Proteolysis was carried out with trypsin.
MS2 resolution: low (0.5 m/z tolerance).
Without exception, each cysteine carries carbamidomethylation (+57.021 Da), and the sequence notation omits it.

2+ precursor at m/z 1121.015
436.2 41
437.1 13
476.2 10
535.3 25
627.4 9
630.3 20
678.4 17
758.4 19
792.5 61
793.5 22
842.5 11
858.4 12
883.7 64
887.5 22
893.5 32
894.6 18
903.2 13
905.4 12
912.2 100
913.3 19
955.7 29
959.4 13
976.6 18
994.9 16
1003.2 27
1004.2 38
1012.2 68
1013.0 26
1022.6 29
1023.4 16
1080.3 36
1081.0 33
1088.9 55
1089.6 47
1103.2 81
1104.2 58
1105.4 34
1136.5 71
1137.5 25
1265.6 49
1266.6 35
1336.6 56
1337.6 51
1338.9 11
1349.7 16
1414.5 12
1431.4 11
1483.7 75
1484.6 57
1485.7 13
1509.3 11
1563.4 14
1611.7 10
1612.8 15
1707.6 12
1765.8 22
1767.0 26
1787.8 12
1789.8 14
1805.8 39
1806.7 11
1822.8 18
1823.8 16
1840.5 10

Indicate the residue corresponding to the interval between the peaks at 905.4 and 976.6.
It works out to 71.2, which fits alanine (A) (residue mass 71.0).

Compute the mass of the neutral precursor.
In daltons, 2240.015, from (m/z − 1.00728) × 2.

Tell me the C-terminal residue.
Arginine, symbol R.

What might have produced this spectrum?
  AM[+15.9949]LSGPGQFAENETNE[+14.0157]VNFR - very likely, 90%

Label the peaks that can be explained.
436.2 is y3 | 437.1 is y3 13C | 476.2 is b5 | 535.3 is y4 | 630.3 is b7 | 678.4 is y5 | 758.4 is b8 | 792.5 is y6 | 793.5 is y6 13C | 883.7 is y15++ | 887.5 is b9-H2O | 893.5 is y7 | 894.6 is y7 13C | 905.4 is b9 | 912.2 is y16++ | 955.7 is y17++ | 959.4 is b10-NH3 | 976.6 is b10 | 1003.2 is y18-H2O++ | 1012.2 is y18++ | 1022.6 is y8 | 1023.4 is y8 13C | 1136.5 is y9 | 1137.5 is y9 13C | 1265.6 is y10 | 1266.6 is y10 13C | 1336.6 is y11 | 1337.6 is y11 13C | 1483.7 is y12 | 1484.6 is y12 13C | 1611.7 is y13 | 1765.8 is y15 | 1767.0 is y15 13C | 1787.8 is b17-H2O | 1805.8 is b17 | 1806.7 is b17 13C | 1822.8 is y16 | 1823.8 is y16 13C

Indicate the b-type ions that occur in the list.
b5, b7, b8, b9, b10 and b17.

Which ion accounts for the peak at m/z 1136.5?
Peak m/z 1136.5 -> y9: the last 9 residues (NETNEVNFR), charge 1+.